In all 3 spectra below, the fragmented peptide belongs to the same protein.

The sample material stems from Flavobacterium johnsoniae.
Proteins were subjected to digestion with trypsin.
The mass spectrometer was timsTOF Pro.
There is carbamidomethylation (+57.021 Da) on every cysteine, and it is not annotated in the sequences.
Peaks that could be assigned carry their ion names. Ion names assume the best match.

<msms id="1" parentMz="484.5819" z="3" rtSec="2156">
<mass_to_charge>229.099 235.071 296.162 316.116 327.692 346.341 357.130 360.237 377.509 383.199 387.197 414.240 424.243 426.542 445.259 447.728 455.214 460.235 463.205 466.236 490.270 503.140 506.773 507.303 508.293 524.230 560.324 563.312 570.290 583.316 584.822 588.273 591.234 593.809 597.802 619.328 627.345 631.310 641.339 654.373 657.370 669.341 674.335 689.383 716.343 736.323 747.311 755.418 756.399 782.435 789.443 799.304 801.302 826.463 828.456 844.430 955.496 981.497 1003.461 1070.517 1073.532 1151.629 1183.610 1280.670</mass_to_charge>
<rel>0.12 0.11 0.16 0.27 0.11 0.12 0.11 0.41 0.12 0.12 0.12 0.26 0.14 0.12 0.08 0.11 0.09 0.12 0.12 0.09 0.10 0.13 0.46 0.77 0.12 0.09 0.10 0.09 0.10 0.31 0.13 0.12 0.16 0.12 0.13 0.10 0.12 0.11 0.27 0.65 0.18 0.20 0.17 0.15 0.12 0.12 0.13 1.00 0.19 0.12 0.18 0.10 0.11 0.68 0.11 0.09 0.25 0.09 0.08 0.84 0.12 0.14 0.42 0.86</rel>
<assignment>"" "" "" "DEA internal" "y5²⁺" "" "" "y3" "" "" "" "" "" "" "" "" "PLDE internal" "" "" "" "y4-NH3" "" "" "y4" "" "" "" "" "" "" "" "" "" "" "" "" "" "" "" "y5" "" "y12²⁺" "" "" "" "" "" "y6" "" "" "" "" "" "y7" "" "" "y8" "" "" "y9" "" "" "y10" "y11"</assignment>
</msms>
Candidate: NGPLDEATFFGKR
Match confidence: 0.99

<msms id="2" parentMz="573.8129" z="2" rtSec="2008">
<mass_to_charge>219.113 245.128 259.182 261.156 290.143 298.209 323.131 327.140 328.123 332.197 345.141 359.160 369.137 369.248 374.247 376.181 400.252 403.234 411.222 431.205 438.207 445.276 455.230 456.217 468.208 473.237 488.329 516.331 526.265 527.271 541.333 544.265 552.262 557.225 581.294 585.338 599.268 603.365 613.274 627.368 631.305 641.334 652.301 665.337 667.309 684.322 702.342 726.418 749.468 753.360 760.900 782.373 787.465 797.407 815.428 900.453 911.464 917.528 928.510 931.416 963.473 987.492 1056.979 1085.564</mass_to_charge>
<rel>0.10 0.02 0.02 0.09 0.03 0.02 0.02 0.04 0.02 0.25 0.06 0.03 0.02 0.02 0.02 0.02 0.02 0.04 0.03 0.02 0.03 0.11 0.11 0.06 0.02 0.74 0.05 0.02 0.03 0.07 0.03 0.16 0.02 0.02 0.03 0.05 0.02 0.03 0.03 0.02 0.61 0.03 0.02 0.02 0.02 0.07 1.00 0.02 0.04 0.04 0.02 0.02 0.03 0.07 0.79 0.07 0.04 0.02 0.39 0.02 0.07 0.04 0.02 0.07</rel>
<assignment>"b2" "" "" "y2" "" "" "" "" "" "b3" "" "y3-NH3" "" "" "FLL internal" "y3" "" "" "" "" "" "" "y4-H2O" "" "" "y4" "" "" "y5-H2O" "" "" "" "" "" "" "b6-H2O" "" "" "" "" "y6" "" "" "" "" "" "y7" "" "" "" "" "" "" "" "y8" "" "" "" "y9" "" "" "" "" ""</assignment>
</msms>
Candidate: AFLLASAPDNK
Match confidence: 0.99

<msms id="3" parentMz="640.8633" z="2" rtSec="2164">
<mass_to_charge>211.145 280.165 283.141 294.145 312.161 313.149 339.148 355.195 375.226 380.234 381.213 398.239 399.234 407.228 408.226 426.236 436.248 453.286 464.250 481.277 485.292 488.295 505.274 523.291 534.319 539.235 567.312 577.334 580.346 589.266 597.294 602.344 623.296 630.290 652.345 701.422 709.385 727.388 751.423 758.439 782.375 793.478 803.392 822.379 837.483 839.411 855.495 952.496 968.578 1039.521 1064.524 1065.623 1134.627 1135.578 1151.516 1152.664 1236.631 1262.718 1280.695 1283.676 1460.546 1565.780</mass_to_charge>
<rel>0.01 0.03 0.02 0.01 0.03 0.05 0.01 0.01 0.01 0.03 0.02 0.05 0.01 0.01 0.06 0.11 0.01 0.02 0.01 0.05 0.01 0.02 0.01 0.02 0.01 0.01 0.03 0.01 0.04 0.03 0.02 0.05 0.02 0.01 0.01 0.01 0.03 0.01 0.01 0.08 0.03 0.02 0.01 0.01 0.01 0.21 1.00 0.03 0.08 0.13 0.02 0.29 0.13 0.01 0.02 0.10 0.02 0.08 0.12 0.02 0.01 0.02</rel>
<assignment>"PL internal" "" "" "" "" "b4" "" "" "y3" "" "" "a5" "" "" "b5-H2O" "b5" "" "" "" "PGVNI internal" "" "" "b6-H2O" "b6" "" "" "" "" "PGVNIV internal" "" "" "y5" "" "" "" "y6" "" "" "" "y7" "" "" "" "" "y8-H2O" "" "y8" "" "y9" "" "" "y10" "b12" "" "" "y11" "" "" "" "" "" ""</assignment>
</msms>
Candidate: AGSPLPGVNIVEK
Match confidence: 0.99

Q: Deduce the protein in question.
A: Iron complex outermembrane recepter protein (SAMN05444388_105210, A0A1M5P2F0).

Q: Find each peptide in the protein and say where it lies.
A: AGSPLPGVNIVEK (71-83), NGPLDEATFFGKR (800-812), AFLLASAPDNK (815-825).

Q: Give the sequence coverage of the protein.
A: They account for 37 of the protein's 928 residues (4%).